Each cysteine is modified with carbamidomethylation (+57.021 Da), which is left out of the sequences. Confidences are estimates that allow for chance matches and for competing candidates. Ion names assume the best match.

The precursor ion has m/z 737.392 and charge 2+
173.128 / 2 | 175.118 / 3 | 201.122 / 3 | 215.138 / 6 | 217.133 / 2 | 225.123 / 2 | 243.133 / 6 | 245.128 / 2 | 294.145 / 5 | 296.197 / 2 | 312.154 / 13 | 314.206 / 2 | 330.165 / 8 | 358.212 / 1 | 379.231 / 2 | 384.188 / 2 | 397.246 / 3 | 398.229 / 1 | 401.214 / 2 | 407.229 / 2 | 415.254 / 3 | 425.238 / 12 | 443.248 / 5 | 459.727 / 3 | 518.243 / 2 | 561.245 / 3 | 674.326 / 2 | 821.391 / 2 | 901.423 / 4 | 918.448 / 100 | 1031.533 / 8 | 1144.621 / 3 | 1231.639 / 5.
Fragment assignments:
- 175.118: y1
- 401.214: y3
- 561.245: y4
- 674.326: y5
- 821.391: y6
- 918.448: y7
- 459.727: y7²⁺
- 1031.533: y8
- 1144.621: y9
- 1231.639: y10
- 243.133: b2
- 330.165: b3
- 443.248: b4
- 384.188: y3-NH3
- 901.423: y7-NH3
- 225.123: b2-H2O
- 312.154: b3-H2O
- 425.238: b4-H2O
- 215.138: a2
- 415.254: a4
- 173.128: int(LS-CO)
- 201.122: int(LS)
- 217.133: int(PF-CO)
- 245.128: int(PF)
- 296.197: int(LSL-H2O)
- 314.206: int(LSL)
- 358.212: int(IPF)
- 518.243: int(PFLC)
Proposed peptide: ELSLIPFLCPER 0.99
Mods: only the fixed ones | Calculated monoisotopic mass: 1472.7697 Da | Cleavages seen: 9 of 11 | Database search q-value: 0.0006 | Precursor neutral mass: 1472.769 Da | Order not fixed by the main ion series: E1-L2, P10-E11

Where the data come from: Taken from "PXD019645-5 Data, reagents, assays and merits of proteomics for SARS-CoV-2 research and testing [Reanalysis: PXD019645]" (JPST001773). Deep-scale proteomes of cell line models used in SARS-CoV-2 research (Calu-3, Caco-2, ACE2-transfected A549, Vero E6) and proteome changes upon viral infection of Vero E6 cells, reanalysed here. Digestion protease: trypsin. Recorded on Orbitrap Fusion Lumos.